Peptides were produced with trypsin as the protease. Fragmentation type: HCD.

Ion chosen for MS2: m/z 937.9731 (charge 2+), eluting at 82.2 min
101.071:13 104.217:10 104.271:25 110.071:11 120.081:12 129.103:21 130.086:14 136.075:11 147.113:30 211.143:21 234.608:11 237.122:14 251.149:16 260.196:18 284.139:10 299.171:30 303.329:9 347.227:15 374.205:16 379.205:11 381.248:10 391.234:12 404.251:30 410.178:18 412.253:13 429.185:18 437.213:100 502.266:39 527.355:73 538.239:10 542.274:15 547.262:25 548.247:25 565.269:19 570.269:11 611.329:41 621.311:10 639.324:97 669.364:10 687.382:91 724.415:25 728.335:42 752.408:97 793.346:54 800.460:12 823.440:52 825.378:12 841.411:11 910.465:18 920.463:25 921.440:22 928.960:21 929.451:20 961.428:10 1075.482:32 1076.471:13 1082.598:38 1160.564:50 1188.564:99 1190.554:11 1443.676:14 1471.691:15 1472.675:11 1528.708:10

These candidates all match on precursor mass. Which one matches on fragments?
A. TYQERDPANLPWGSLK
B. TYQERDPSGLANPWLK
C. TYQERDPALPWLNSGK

A, that is, TYQERDPANLPWGSLK. Matches among the b and y ions: 14 for A, 4 for B and 4 for C.

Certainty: 99%
Peak labels:
* 1188.564 = b(10)
* 687.382 = y(6)
* 793.346 = b(6)
* 1160.564 = a(10)
* 1082.598 = y(10)
* 1075.482 = b(9)
* 299.171 = ANL internal
* 404.251 = y(4)
* 147.113 = y(1)
* 928.960 = p-H2O(2+)
* 129.103 = y(1)-H2O
* 929.451 = p-NH3(2+)
* 260.196 = y(2)
* 1471.691 = b(12)
* 347.227 = y(3)
* 130.086 = y(1)-NH3
* 237.122 = a(2)
* 101.071 = Q immonium
* 800.460 = y(7)
* 136.075 = Y immonium
* 669.364 = y(6)-H2O
* 538.239 = b(9)(2+)
* 961.428 = b(8)
* 1528.708 = b(13)